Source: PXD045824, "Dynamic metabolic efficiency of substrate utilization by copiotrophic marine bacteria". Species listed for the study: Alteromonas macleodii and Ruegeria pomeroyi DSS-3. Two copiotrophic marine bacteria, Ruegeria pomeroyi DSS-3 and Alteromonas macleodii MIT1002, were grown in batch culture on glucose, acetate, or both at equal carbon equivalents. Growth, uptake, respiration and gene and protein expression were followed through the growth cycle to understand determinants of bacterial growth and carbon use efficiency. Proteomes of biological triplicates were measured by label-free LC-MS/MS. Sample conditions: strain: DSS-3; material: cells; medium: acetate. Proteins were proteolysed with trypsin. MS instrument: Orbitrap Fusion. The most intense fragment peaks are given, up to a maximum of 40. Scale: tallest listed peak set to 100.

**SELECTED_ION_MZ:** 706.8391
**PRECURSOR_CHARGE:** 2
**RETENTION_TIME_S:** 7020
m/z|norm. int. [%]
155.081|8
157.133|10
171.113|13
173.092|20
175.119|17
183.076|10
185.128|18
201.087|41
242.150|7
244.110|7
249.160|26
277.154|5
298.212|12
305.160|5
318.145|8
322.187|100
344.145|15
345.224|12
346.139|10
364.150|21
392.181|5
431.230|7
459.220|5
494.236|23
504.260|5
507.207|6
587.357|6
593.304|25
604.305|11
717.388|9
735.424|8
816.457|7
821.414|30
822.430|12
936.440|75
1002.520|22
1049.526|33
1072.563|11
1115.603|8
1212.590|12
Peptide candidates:
1) EAYIDDLVGDFR - firm
PTMs: none
Intensity explained: 70%
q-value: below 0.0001
Source protein: Phosphomannomutase/phosphoglucomutase (algC, Q5LUV6)
Location: 173-184
Organism: Ruegeria pomeroyi
Precursor neutral mass: 1411.664 Da
Order not shown by the fragments: E1-A2, D6-L7, G9-D10
Peak assignments: 175.119 y1, 322.187 y2, 494.236 y4, 593.304 y5, 821.414 y7, 936.440 y8, 1049.526 y9, 1212.590 y10, 201.087 b2, 364.150 b3, 305.160 y2-NH3, 183.076 b2-H2O, 346.139 b3-H2O, 459.220 b4-H2O, 173.092 a2, 249.160 int(YI-CO), 277.154 int(YI), 344.145 int(IDD), 392.181 int(YID), 507.207 int(YIDD)